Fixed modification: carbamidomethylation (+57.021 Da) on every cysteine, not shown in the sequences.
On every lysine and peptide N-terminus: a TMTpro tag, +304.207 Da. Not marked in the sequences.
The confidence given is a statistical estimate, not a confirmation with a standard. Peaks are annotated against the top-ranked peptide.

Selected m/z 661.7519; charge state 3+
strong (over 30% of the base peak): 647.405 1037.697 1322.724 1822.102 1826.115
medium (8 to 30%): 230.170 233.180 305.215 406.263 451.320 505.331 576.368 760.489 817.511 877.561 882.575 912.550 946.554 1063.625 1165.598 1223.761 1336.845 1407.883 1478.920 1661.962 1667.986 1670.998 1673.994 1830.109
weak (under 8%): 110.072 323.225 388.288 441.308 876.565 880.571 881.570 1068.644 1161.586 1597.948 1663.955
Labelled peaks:
- 1037.697: y4
- 647.405: b4
- 946.554: b7
- 1223.761: y6
- 451.320: y1
- 576.368: b3
- 760.489: b5
- 406.263: b1
- 305.215: cleaved tag
- 505.331: b2
- 1336.845: y7
- 1407.883: y8
- 1478.920: y9
- 817.511: b6
Top hit: TVAAIGEPGKK, confident
Chemical formula: C71[13C]21H158N16[15N]6O24
Mass error: -0.4 ppm
Backbone bonds with an ion: 8 of 10
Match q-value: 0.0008
From protein: Myosin heavy chain, cardiac muscle isoform isoform X3 (LOC103050634, A0A9F2QWV4)
Protein positions: 284-294
Species: Python bivittatus
Precursor neutral mass: 1982.234 Da
Peptide ends: one end was not made by the enzyme

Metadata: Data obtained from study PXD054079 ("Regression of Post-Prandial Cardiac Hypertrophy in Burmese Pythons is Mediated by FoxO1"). Derived from Python bivittatus. Sample conditions: material: heart ventricle tissue; mixed: pooled feeding timepoints (TMT multiplex). Enzyme: trypsin. Analysis was carried out on Q Exactive HF-X. Fragment m/z values are singly charged equivalents where a charge could be assigned, and as recorded otherwise.